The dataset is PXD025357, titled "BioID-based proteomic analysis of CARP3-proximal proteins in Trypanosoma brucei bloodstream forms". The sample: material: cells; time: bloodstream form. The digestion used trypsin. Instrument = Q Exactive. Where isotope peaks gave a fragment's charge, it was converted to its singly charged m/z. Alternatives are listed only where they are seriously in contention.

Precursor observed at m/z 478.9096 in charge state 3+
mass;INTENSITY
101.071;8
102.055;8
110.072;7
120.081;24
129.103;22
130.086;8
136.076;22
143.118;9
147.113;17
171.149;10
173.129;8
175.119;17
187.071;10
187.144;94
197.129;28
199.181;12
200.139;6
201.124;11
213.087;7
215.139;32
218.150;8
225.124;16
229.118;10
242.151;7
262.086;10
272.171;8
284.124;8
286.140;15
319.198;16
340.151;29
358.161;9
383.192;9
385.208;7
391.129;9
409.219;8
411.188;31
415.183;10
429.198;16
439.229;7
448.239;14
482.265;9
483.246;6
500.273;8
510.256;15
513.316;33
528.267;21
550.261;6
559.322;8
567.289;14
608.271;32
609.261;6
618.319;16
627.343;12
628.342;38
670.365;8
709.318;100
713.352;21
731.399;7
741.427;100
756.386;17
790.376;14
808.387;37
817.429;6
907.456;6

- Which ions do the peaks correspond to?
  {"a1": 102.055, "y1-H2O": 129.103, "y1-NH3": 130.086, "y1": 147.113, "y2-H2O": 200.139, "y2-NH3": 201.124, "a2": 215.139, "y2": 218.150, "b2-H2O": 225.124, "DAV internal": 286.140, "y3": 319.198, "b3-H2O": 340.151, "b3": 358.161, "DAVV internal": 385.208, "TC[Carbamidomethyl]E internal": 391.129, "b4-H2O": 411.188, "b4": 429.198, "y4": 448.239, "a5": 500.273, "b5-H2O": 510.256, "b5": 528.267, "y5": 608.271, "y6": 709.318, "y7-H2O": 790.376, "y7": 808.387, "y8": 907.456}

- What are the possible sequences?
  ELDAVVVTC[Carbamidomethyl]ETAK
How sure: 99%
Not ruled out: n/a